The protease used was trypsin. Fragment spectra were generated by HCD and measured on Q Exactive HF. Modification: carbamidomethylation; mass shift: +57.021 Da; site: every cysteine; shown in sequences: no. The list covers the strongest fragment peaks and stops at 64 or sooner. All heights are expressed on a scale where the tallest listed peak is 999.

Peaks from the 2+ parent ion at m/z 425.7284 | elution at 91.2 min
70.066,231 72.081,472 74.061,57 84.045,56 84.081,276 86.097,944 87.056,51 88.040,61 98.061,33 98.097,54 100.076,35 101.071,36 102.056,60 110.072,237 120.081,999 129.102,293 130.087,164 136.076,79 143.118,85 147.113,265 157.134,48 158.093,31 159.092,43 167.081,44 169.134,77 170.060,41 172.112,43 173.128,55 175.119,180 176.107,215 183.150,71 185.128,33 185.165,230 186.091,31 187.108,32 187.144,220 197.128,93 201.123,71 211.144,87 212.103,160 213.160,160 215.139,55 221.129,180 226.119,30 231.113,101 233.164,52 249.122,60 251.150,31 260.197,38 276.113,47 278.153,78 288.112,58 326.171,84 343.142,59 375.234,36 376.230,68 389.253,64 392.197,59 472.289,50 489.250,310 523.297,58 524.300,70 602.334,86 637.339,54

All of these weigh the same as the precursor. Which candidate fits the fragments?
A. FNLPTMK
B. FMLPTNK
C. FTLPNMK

C, which is FTLPNMK.

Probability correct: 98%
Ion assignments: 147.113 (y1); 278.153 (y2); 392.197 (y3); 489.250 (y4); 602.334 (y5); 249.122 (b2); 129.102 (y1-H2O); 130.087 (y1-NH3); 231.113 (b2-H2O); 221.129 (a2); 183.150 (int. LP-CO); 187.144 (int. TL-CO); 197.128 (int. TL-H2O); 211.144 (int. LP); 212.103 (int. PN); 215.139 (int. TL); 343.142 (int. PNM); 70.066 (imm P); 74.061 (imm T); 84.081 (imm K-NH3); 86.097 (imm L/I); 87.056 (imm N); 120.081 (imm F)